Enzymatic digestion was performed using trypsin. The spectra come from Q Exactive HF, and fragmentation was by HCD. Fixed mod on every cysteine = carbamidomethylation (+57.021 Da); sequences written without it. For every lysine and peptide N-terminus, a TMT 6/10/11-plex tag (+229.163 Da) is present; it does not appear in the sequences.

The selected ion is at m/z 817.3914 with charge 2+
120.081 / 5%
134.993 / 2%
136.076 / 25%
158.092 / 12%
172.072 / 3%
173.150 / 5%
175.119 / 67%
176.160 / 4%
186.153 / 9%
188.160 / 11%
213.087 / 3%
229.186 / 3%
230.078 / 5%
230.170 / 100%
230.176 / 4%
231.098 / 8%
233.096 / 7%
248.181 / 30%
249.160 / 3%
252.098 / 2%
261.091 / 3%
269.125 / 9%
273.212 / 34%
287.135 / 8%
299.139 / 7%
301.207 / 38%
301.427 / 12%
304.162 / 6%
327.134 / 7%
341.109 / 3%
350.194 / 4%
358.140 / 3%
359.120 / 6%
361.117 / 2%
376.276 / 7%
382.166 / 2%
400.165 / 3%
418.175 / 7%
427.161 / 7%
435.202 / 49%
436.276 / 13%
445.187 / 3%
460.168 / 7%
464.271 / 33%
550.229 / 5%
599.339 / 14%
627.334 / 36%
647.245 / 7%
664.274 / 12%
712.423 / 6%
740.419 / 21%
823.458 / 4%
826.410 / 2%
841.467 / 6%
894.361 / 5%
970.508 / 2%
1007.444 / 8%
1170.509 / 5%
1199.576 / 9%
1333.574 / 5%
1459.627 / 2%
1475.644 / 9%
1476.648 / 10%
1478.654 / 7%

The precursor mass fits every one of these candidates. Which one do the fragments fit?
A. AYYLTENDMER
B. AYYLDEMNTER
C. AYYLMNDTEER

It is A, AYYLTENDMER.

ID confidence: 99%
Peak assignments: {"immonium Y": 136.076, "y1-NH3": 158.092, "y1": 175.119, "internal TE-H2O": 213.087, "internal ND": 230.078, "intact tag": 230.170, "internal TE": 231.098, "internal ME-CO": 233.096, "internal ME": 261.091, "a1": 273.212, "y2-NH3": 287.135, "internal YY-CO": 299.139, "b1": 301.207, "y2": 304.162, "internal YY": 327.134, "internal END-H2O": 341.109, "internal END": 359.120, "internal NDM": 361.117, "y3-NH3": 418.175, "y3": 435.202, "a2": 436.276, "internal TEND": 460.168, "b2": 464.271, "y4": 550.229, "a3": 599.339, "b3": 627.334, "y5-NH3": 647.245, "y5": 664.274, "a4": 712.423, "b4": 740.419, "b5-H2O": 823.458, "b5": 841.467, "y7": 894.361, "b6": 970.508, "y8": 1007.444, "y9": 1170.509, "b8": 1199.576, "y10": 1333.574}